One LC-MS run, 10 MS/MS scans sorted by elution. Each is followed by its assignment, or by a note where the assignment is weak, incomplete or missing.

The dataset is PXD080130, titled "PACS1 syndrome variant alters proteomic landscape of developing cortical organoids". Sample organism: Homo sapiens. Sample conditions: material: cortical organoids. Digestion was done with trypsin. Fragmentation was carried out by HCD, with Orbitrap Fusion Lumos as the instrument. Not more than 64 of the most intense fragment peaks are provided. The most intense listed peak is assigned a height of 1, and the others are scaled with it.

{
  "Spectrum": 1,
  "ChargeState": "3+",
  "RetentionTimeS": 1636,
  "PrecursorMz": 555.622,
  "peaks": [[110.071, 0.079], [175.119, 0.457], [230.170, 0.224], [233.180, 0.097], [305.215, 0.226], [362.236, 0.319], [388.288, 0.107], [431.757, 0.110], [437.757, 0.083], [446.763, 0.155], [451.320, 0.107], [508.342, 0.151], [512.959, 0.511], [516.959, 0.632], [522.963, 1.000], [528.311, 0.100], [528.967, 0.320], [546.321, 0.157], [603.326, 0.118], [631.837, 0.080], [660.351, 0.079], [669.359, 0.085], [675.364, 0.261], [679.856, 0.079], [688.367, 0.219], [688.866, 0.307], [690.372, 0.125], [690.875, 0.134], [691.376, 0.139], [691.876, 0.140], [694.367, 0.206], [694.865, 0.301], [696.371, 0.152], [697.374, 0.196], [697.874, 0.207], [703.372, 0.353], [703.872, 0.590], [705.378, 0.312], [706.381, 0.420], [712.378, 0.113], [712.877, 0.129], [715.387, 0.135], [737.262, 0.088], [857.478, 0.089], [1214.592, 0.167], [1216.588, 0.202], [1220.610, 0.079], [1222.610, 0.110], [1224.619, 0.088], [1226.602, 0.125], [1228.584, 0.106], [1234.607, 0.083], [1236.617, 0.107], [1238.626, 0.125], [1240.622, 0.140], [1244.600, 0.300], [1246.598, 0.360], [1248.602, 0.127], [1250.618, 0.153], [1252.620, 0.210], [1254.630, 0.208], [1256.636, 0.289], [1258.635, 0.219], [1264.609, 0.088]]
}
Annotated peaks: 175.119 [y(1)], 362.236 [b(1)], 546.321 [b(3)], 675.364 [b(4)], 446.763 [y(5)-H3PO4++], 603.326 [y(8)-H3PO4++], 528.311 [b(3)-H2O], 522.963 [precursor-H3PO4+++], 305.215 [intact tag]
Suggested sequence: [+304.2071]-GPSES[+79.9663]SK[+304.2071]ER, 0.65; alternatively [+304.2071]-GPSESS[+79.9663]K[+304.2071]ER, 0.35
Observed mass: 1663.844 Da

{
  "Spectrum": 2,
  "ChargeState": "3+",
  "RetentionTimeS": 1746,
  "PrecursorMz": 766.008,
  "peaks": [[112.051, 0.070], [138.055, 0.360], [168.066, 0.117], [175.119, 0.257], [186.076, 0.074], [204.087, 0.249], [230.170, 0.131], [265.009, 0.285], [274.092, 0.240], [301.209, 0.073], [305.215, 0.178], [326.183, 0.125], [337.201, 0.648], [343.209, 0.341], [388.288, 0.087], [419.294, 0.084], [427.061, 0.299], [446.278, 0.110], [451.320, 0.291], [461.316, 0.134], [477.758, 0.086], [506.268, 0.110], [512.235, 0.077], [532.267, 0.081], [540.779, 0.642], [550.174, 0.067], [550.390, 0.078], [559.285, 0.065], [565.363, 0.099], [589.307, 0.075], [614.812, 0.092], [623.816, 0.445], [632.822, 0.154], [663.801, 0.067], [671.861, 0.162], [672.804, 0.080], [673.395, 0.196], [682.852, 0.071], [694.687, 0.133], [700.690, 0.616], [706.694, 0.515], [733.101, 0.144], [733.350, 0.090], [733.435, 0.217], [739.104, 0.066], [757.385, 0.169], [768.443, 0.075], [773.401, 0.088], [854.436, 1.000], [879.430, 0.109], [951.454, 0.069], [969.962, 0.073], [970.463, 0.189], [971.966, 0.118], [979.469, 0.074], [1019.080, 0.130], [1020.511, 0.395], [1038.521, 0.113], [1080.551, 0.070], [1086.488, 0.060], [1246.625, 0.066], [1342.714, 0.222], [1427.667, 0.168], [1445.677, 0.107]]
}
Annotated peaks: 175.119 [y(1)], 343.209 [y(3)], 559.285 [y(5)], 757.385 [y(7)], 854.436 [y(8)], 461.316 [b(1)], 673.395 [b(3)], 337.201 [b(3)++], 477.758 [b(6)++], 506.268 [b(7)++], 326.183 [y(3)-NH3], 1020.511 [y(10)-H3PO4], 1080.551 [b(8)-H3PO4], 540.779 [b(8)-H3PO4++], 589.307 [b(9)-H3PO4++], 672.804 [b(10)-H3PO4++], 733.350 [precursor-H3PO4+++], 512.235 [internal-PPTSE], 305.215 [intact tag]
Suggested sequence: [+304.2071]-RPDHSGGS[+79.9663]PS[+79.9663]PPTSEPAR, 0.99
Monoisotopic mass: 2295.0007 Da
Observed mass: 2295.002 Da

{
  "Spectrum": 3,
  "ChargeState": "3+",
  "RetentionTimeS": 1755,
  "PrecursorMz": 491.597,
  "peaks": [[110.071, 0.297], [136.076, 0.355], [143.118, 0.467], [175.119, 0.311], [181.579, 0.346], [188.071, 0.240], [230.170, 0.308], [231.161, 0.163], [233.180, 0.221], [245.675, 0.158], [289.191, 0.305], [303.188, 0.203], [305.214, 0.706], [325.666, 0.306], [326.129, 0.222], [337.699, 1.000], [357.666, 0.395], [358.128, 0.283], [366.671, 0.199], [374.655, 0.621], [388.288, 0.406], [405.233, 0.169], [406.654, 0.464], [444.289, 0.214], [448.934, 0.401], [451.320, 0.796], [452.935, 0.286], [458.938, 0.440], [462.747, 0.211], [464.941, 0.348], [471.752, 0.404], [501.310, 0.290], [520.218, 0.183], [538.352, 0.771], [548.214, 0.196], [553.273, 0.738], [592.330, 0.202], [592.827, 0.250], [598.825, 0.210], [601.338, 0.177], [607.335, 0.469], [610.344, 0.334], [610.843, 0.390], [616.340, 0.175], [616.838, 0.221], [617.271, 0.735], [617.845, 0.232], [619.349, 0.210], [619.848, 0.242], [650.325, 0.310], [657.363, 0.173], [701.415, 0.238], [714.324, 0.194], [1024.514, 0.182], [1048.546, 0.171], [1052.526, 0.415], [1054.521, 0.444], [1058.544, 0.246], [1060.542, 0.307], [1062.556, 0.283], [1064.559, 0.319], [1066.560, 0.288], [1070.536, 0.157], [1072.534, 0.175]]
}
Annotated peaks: 451.320 [y(1)], 538.352 [y(2)], 701.415 [y(3)], 231.161 [b(1)++], 303.188 [b(3)++], 501.310 [b(2)-NH3], 337.699 [b(4)-H3PO4++], 462.747 [b(6)-H3PO4++], 458.938 [precursor-H3PO4+++], 136.076 [Y immonium], 305.214 [intact tag]
Suggested sequence: [+304.2071]-RGSS[+79.9663]YSK[+304.2071], 0.90; alternatively [+304.2071]-RGS[+79.9663]SYSK[+304.2071], 0.10
Monoisotopic mass: 1471.7681 Da
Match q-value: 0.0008
Observed mass: 1471.769 Da

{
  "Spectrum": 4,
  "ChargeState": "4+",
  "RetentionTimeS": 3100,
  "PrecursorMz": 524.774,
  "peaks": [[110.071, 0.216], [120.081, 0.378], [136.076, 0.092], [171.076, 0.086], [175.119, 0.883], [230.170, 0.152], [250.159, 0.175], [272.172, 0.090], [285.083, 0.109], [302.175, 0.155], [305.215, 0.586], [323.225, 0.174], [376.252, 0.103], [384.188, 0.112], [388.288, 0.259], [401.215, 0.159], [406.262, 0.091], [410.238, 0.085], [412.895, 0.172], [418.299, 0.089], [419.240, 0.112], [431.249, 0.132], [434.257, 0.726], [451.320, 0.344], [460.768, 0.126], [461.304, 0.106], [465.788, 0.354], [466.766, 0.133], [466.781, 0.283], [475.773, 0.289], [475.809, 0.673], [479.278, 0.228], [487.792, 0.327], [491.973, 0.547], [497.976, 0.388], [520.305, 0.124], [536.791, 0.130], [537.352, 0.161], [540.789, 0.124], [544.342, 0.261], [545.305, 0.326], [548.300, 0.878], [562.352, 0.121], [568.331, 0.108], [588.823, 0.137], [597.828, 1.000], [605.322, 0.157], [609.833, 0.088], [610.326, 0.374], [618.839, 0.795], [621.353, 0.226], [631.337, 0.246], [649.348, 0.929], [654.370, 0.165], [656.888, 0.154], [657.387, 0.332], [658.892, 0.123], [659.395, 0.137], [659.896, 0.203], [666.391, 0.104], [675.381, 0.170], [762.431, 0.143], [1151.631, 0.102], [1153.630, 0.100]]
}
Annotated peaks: 175.119 [y(1)], 250.159 [y(4)++], 434.257 [b(1)], 548.300 [b(2)], 649.348 [b(3)], 762.431 [b(4)], 568.331 [y(5)-H3PO4], 431.249 [y(7)-H3PO4++], 487.792 [y(8)-H3PO4++], 545.305 [y(9)-H3PO4++], 618.839 [y(10)-H3PO4++], 675.381 [y(11)-H3PO4++], 631.337 [b(3)-H2O], 406.262 [a(1)], 520.305 [a(2)], 621.353 [a(3)], 110.071 [H immonium], 120.081 [F immonium], 305.215 [intact tag]
Suggested sequence: [+304.2071]-ENTLFDIHRS[+79.9663]PARR, 0.99
Monoisotopic mass: 2095.0649 Da
Observed mass: 2095.067 Da

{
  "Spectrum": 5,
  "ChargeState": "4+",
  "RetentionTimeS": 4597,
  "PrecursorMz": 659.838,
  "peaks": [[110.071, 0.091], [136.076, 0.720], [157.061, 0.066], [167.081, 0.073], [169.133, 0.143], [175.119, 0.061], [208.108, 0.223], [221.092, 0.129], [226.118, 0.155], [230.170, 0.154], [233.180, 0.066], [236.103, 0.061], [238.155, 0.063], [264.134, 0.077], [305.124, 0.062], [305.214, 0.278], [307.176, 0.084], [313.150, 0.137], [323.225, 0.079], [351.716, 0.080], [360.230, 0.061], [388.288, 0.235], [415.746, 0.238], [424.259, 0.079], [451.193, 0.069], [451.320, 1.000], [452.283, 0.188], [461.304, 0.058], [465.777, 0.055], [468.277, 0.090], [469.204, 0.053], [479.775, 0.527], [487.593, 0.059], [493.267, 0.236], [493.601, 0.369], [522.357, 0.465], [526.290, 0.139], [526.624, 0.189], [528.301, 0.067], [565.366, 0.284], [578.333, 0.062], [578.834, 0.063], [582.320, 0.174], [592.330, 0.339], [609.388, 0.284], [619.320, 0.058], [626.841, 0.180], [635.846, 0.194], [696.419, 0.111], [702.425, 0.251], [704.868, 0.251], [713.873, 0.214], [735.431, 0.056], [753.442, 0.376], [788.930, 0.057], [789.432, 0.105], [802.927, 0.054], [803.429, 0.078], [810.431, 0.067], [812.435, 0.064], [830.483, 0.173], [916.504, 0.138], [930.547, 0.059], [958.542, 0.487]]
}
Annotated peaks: 451.320 [y(1)], 522.357 [y(2)], 609.388 [y(3)], 696.419 [y(4)], 753.442 [y(5)], 916.504 [y(6)], 452.283 [b(1)], 565.366 [b(2)], 702.425 [b(3)], 351.716 [b(3)++], 830.483 [b(4)], 415.746 [b(4)++], 958.542 [b(5)], 479.775 [b(5)++], 528.301 [b(6)++], 592.330 [b(7)++], 635.846 [b(8)++], 735.431 [y(5)-H2O], 626.841 [b(8)-H2O++], 713.873 [b(10)-H3PO4++], 930.547 [a(5)], 221.092 [internal-YG], 226.118 [internal-QP], 313.150 [internal-PQS], 110.071 [H immonium], 136.076 [Y immonium], 305.214 [intact tag]
Suggested sequence: [+304.2071]-FIHQQPQSSS[+79.9663]PVYGSSAK[+304.2071], 0.70; alternatively [+304.2071]-FIHQQPQSS[+79.9663]SPVYGSSAK[+304.2071], 0.15; alternatively [+304.2071]-FIHQQPQS[+79.9663]SSPVYGSSAK[+304.2071], 0.15
Observed mass: 2635.323 Da

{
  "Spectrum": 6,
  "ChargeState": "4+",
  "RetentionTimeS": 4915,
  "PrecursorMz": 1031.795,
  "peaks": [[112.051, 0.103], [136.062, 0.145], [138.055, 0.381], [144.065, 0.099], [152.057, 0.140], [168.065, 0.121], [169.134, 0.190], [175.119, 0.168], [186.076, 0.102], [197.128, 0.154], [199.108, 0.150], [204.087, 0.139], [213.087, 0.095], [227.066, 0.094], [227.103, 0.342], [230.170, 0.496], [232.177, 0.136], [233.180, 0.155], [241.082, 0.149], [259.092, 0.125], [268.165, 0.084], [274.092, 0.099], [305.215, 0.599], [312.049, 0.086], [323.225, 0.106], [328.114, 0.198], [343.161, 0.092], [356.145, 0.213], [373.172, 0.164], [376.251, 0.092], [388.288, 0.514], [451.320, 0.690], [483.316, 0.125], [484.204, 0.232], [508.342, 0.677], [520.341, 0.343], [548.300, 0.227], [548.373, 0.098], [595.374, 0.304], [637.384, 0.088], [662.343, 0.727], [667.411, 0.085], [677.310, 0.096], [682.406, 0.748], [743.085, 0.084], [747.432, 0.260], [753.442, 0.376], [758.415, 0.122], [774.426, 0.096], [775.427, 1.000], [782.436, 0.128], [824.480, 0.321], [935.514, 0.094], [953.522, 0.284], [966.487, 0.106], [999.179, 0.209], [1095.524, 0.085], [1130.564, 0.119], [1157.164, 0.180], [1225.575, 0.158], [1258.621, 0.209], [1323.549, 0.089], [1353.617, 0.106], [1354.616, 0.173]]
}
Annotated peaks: 451.320 [y(1)], 376.251 [b(1)], 548.300 [b(3)], 662.343 [b(4)], 775.427 [b(5)], 1130.564 [b(8)], 1258.621 [b(9)], 1157.164 [y(13)-H3PO4++], 747.432 [a(5)], 268.165 [internal-PVA], 343.161 [internal-DNI], 356.145 [internal-PEE], 484.204 [internal-PEEQ], 305.215 [intact tag]
Suggested sequence: [+304.2071]-AGDNIPEEQPVASTPTTVS[+79.9663]DGENK[+304.2071]K[+304.2071]DK[+304.2071], 0.25; alternatively [+304.2071]-AGDNIPEEQPVASTPT[+79.9663]TVSDGENK[+304.2071]K[+304.2071]DK[+304.2071], 0.20; alternatively [+304.2071]-AGDNIPEEQPVASTPTT[+79.9663]VSDGENK[+304.2071]K[+304.2071]DK[+304.2071], 0.20; alternatively [+304.2071]-AGDNIPEEQPVAST[+79.9663]PTTVSDGENK[+304.2071]K[+304.2071]DK[+304.2071], 0.15
Observed mass: 4123.151 Da

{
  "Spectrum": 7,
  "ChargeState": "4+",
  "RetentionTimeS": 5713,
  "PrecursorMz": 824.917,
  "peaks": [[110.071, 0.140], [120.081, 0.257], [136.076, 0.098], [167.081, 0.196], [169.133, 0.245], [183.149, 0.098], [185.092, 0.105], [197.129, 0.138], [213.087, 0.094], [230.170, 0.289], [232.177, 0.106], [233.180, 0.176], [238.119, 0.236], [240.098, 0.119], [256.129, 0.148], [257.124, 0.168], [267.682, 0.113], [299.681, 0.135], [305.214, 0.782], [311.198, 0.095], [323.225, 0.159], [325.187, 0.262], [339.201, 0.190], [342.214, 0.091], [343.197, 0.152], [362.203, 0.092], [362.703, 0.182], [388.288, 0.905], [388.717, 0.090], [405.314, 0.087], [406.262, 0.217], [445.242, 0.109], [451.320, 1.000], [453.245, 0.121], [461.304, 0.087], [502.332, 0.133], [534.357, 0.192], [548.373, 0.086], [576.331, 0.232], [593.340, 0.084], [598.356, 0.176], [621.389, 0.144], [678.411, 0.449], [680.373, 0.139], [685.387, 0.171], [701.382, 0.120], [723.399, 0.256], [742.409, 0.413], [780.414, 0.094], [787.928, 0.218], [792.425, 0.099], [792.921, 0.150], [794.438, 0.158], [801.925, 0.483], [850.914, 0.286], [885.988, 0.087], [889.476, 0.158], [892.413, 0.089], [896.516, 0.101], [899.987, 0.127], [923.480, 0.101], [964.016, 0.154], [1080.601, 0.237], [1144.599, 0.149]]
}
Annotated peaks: 451.320 [y(1)], 598.356 [y(2)], 299.681 [y(2)++], 685.387 [y(3)], 343.197 [y(3)++], 742.409 [y(4)], 889.476 [y(5)], 445.242 [y(5)++], 1144.599 [y(8)], 406.262 [b(1)], 892.413 [b(5)], 850.914 [b(9)++], 534.357 [y(2)-CH4SO], 267.682 [y(2)-CH4SO++], 621.389 [y(3)-CH4SO], 311.198 [y(3)-CH4SO++], 678.411 [y(4)-CH4SO], 362.703 [y(4)-H2O++], 896.516 [y(6)-CH4SO], 1080.601 [y(8)-CH4SO], 576.331 [b(3)-H3PO4], 723.399 [b(4)-H3PO4], 794.438 [b(5)-H3PO4], 923.480 [b(6)-H3PO4], 801.925 [b(9)-H3PO4++], 899.987 [b(11)-H3PO4++], 964.016 [b(12)-H3PO4++], 238.119 [internal-PSA-H2O], 256.129 [internal-PSA], 325.187 [internal-PVQ], 453.245 [internal-PVQQ], 680.373 [internal-SC[+57.0215]K[+304.2071]], 120.081 [F immonium], 305.214 [intact tag]
Suggested sequence: [+304.2071]-TTS[+79.9663]FAESC[+57.0215]K[+304.2071]PVQQPSAFGSM[+15.9949]K[+304.2071], 0.55; alternatively [+304.2071]-TT[+79.9663]SFAESC[+57.0215]K[+304.2071]PVQQPSAFGSM[+15.9949]K[+304.2071], 0.40
Observed mass: 3295.639 Da

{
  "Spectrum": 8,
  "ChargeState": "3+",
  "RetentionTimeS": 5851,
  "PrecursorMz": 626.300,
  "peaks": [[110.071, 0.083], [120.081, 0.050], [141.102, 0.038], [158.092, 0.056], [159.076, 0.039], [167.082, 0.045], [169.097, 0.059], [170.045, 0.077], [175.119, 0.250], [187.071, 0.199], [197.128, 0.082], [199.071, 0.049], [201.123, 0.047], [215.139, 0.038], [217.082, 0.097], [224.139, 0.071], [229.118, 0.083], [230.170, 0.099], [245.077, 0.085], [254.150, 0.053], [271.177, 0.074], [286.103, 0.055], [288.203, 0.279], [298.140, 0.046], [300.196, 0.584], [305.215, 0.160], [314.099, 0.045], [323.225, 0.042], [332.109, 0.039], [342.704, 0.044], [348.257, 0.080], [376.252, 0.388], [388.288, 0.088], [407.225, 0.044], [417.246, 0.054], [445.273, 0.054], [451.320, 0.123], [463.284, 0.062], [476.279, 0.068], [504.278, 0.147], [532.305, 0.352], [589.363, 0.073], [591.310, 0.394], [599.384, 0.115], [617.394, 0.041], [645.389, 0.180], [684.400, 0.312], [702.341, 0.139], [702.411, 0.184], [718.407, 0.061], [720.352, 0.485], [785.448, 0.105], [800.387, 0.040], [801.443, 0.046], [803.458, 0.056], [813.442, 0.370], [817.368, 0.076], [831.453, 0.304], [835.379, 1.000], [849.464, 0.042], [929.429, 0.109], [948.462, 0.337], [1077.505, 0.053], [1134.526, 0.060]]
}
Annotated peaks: 175.119 [y(1)], 288.203 [y(2)], 417.246 [y(3)], 504.278 [y(4)], 591.310 [y(5)], 720.352 [y(6)], 835.379 [y(7)], 948.462 [y(8)], 1077.505 [y(9)], 1134.526 [y(10)], 376.252 [b(1)], 463.284 [b(2)], 800.387 [b(5)], 929.429 [b(6)], 158.092 [y(1)-NH3], 271.177 [y(2)-NH3], 702.341 [y(6)-H2O], 817.368 [y(7)-H2O], 445.273 [b(2)-H2O], 532.305 [b(3)-H3PO4], 645.389 [b(4)-H3PO4], 702.411 [b(5)-H3PO4], 831.453 [b(6)-H3PO4], 348.257 [a(1)], 159.076 [internal-GE-CO], 187.071 [internal-GE], 199.071 [internal-ES-H2O], 201.123 [internal-ID-CO], 217.082 [internal-ES], 229.118 [internal-ID], 245.077 [internal-DE], 314.099 [internal-DES-H2O], 332.109 [internal-DES], 305.215 [intact tag]
Suggested sequence: [+304.2071]-ASS[+79.9663]LGEIDESSELR, 0.95
Monoisotopic mass: 1875.8788 Da
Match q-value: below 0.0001
Observed mass: 1875.878 Da

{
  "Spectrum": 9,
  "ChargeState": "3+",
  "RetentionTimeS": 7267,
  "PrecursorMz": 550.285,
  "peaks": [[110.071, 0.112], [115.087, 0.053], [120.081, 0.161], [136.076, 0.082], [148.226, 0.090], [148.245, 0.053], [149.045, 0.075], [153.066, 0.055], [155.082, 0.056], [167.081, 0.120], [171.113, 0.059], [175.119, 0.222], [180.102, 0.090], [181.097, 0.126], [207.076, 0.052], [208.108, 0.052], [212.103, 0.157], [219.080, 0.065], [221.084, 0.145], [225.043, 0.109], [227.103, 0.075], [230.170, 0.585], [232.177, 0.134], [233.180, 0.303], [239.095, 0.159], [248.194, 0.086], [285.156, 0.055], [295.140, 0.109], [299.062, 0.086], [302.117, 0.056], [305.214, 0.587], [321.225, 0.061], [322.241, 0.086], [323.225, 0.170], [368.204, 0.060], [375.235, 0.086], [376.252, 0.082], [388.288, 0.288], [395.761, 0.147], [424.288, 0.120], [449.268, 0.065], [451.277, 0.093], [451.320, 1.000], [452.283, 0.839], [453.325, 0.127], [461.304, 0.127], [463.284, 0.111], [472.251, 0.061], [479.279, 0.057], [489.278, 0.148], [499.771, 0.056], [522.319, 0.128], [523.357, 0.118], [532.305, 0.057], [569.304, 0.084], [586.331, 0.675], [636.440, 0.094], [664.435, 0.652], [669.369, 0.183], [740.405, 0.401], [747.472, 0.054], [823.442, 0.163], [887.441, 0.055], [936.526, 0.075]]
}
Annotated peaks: 175.119 [y(1)], 375.235 [y(3)], 489.278 [y(4)], 586.331 [y(5)], 452.283 [b(1)], 664.435 [b(3)], 472.251 [y(4)-NH3], 569.304 [y(5)-NH3], 285.156 [y(5)-NH3++], 669.369 [y(6)-H3PO4], 740.405 [y(7)-H3PO4], 887.441 [y(8)-H3PO4], 747.472 [b(4)-CH4SO], 424.288 [a(1)], 523.357 [a(2)], 636.440 [a(3)], 120.081 [F immonium], 305.214 [intact tag]
Suggested sequence: [+304.2071]-FVLM[+15.9949]AT[+79.9663]PNLSR, 0.99
Monoisotopic mass: 1647.8380 Da
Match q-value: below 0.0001
Observed mass: 1647.833 Da

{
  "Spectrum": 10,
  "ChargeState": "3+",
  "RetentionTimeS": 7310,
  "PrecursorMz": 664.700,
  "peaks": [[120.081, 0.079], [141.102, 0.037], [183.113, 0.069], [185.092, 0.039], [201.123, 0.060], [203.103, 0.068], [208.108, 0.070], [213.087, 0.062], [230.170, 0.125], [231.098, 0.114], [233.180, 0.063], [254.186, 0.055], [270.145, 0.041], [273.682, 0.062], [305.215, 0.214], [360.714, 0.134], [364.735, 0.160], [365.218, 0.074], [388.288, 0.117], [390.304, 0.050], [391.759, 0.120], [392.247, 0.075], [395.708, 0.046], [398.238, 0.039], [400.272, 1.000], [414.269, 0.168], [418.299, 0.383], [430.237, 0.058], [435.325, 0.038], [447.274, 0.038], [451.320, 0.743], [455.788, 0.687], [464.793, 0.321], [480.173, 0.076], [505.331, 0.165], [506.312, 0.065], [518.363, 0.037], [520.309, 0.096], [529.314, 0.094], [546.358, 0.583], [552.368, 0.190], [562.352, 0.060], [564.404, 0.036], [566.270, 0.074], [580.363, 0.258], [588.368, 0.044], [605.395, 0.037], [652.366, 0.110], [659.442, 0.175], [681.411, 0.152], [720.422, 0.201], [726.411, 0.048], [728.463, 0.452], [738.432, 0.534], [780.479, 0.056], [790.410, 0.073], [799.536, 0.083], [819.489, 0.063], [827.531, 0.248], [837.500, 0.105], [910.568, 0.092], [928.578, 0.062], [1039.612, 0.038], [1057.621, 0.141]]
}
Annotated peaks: 451.320 [y(1)], 580.363 [y(2)], 681.411 [y(3)], 738.432 [y(4)], 837.500 [y(5)], 418.299 [b(1)], 546.358 [b(2)], 659.442 [b(3)], 562.352 [y(2)-H2O], 720.422 [y(4)-H2O], 360.714 [y(4)-H2O++], 819.489 [y(5)-H2O], 728.463 [b(4)-H3PO4], 827.531 [b(5)-H3PO4], 928.578 [b(6)-H3PO4], 1057.621 [b(7)-H3PO4], 390.304 [a(1)], 518.363 [a(2)], 183.113 [internal-VT-H2O], 201.123 [internal-VT], 203.103 [internal-TE-CO], 213.087 [internal-TE-H2O], 231.098 [internal-TE], 305.215 [intact tag]
Suggested sequence: [+304.2071]-LQLS[+79.9663]VTEVGTEK[+304.2071], 0.99
Monoisotopic mass: 1991.0837 Da
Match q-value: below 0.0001
Observed mass: 1991.078 Da